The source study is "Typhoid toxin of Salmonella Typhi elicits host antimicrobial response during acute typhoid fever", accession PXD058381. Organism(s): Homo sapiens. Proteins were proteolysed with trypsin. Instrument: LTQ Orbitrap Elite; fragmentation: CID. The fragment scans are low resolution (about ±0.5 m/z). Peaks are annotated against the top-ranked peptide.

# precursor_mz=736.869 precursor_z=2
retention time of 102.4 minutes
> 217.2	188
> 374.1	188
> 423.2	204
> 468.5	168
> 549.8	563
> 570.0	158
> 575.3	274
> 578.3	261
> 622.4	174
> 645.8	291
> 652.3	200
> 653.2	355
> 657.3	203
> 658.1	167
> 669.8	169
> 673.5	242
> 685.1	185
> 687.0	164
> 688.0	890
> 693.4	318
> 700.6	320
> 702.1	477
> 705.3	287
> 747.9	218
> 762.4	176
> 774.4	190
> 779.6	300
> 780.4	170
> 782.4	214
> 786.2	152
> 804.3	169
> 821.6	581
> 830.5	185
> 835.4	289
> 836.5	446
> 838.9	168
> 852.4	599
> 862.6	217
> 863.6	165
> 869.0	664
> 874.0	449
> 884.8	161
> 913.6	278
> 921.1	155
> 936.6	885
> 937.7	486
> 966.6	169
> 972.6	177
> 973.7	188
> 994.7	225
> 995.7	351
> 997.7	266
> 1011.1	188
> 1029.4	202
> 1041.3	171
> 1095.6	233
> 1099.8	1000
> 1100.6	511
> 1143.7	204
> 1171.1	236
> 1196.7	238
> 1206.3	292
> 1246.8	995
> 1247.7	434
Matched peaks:
| m/z | ion |
|---|---|
| 821.6 | y7 |
| 936.6 | y8 +D |
| 1099.8 | y9 +Y |
| 1246.8 | y10 +F |
| 374.1 | b3 +PEF |
| 652.3 | b5 +YD |
| 1029.4 | b8 +YDV |
| 937.7 | y8 13C |
| 1247.7 | y10 13C |
Best hit: PEFYDYDVALIK
Confidence in the match: 99%
PTMs: none; Formula: C71H101N13O21; Monoisotopic mass: 1471.7235 Da; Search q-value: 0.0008; Neutral mass: 1471.723 Da; Termini: one end was not made by the enzyme; Order not fixed by the main ion series: P1-E2, Y6-V8, A9-K12